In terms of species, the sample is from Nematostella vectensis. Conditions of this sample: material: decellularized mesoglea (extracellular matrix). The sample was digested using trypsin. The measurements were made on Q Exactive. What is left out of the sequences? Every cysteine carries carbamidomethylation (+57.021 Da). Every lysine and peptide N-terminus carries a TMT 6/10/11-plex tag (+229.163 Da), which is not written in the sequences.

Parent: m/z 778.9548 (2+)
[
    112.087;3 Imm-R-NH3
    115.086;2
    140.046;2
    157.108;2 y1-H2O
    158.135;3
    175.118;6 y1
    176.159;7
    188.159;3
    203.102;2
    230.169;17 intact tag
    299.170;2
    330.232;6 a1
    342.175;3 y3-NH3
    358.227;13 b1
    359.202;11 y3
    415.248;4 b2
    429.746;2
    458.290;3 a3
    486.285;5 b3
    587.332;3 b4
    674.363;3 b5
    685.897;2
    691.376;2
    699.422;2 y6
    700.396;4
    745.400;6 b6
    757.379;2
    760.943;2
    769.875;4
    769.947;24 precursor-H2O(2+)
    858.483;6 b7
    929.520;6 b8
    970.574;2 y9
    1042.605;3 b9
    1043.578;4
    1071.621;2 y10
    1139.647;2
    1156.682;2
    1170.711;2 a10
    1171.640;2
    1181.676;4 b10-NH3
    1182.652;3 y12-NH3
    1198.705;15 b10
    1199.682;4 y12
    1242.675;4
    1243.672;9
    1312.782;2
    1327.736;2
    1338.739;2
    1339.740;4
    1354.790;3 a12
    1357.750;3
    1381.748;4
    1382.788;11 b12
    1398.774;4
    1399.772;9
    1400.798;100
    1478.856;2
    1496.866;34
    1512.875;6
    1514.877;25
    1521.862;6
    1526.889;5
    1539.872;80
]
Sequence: QGATSAIALRPSR (very strong, 99%)
Chemical formula: C63[13C]4H118N21[15N]O20
Precursor mass error: -3.0 ppm
Explained intensity: 33%
Bond coverage: 11 of 12
Source protein: Uncharacterized protein (NEMVEDRAFT_v1g238064, A7RGF1)
Species: Nematostella vectensis
Residues the ladder does not order: P11-S12